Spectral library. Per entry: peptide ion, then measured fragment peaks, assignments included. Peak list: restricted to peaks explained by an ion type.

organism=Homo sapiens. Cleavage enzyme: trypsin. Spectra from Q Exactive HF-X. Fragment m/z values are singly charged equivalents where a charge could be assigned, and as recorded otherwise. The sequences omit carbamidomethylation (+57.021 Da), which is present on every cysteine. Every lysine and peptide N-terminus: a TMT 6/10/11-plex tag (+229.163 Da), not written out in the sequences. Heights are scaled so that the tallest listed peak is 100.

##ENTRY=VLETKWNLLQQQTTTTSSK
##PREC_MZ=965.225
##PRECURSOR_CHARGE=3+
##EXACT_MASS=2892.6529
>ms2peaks
230.170 = 75 "cleaved tag"
257.124 = 5 "QQ internal"
301.244 = 18 "a1"
329.238 = 32 "b1"
376.276 = 21 "y1"
442.323 = 12 "b2"
463.307 = 18 "y2"
543.370 = 6 "a3"
550.340 = 26 "y3"
571.365 = 63 "b3"
651.386 = 28 "y4"
672.412 = 4 "b4"
752.435 = 26 "y5"
853.483 = 34 "y6"
954.531 = 42 "y7"
1001.676 = 5 "a5"
1029.672 = 18 "b5"
1065.563 = 8 "y8-NH3"
1082.590 = 21 "y8"
1172.666 = 5 "b16^2+"
1187.755 = 10 "a6"
1192.635 = 5 "y9-H2O"
1193.622 = 8 "y9-NH3"
1210.646 = 18 "y9"
1215.750 = 14 "b6"
1321.682 = 7 "y10-NH3"
1329.792 = 100 "b7"
1338.704 = 16 "y10"
1414.883 = 32 "a8"
1442.877 = 87 "b8"
1451.790 = 8 "y11"
1527.965 = 12 "a9"
1555.962 = 72 "b9"
1656.023 = 13 "a10"
1684.020 = 59 "b10"
1795.054 = 5 "b11-NH3"
1812.077 = 31 "b11"
1940.137 = 24 "b12"
2041.185 = 7 "b13"
2565.426 = 10 "y18"
2893.667 = 91 "precursor"
Assignment confidence: 0.99

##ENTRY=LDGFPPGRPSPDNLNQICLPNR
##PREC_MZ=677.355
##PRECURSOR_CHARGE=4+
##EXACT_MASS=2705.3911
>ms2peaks
101.071 = 10 "Q immonium"
120.081 = 21 "F immonium"
133.043 = 9 "C(cam) immonium"
175.119 = 29 "y1"
212.103 = 7 "PN internal"
230.170 = 51 "cleaved tag"
243.109 = 7 "NQ internal"
315.259 = 10 "a1"
343.254 = 23 "b1"
369.188 = 28 "y3-NH3"
386.214 = 41 "y3"
458.281 = 23 "b2"
499.299 = 17 "y4"
515.302 = 25 "b3"
634.377 = 23 "a4"
659.329 = 79 "y5"
662.371 = 37 "b4"
772.413 = 33 "y6"
900.471 = 13 "y7"
1014.515 = 11 "y8"
1069.598 = 8 "b8"
1465.764 = 83 "b12"
1561.787 = 11 "b13-H2O"
1579.806 = 100 "b13"
1664.895 = 24 "a14"
1692.888 = 12 "b14"
1806.933 = 26 "b15"
1917.966 = 7 "b16-NH3"
1934.996 = 12 "b16"
2030.067 = 14 "b17-H2O"
Assignment confidence: 0.99

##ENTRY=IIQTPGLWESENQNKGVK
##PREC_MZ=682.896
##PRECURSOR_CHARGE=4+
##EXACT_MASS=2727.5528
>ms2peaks
101.071 = 10 "Q immonium"
102.055 = 7 "E immonium"
155.081 = 26 "PG internal"
159.092 = 80 "W immonium"
230.170 = 100 "cleaved tag"
268.166 = 12 "PGL internal"
315.259 = 12 "a1"
316.129 = 8 "WE internal"
343.254 = 34 "b1"
376.275 = 55 "y1"
456.338 = 37 "b2"
475.345 = 7 "y2"
532.366 = 27 "y3"
584.397 = 56 "b3"
657.452 = 9 "a4"
667.435 = 10 "b4-H2O"
685.445 = 58 "b4"
821.508 = 10 "b6-H2O"
839.519 = 51 "b6"
889.625 = 15 "y4"
924.609 = 16 "a7"
952.604 = 33 "b7"
1003.668 = 26 "y5"
1114.699 = 7 "y6-NH3"
1131.727 = 14 "y6"
1245.770 = 35 "y7"
1374.812 = 22 "y8"
1444.819 = 12 "y9-NH3"
1461.844 = 78 "y9"
1572.867 = 25 "y10-H2O"
1590.886 = 54 "y10"
1759.940 = 7 "y11-NH3"
1776.965 = 40 "y11"
1947.075 = 8 "y13"
2044.127 = 7 "y14"
Assignment confidence: 0.99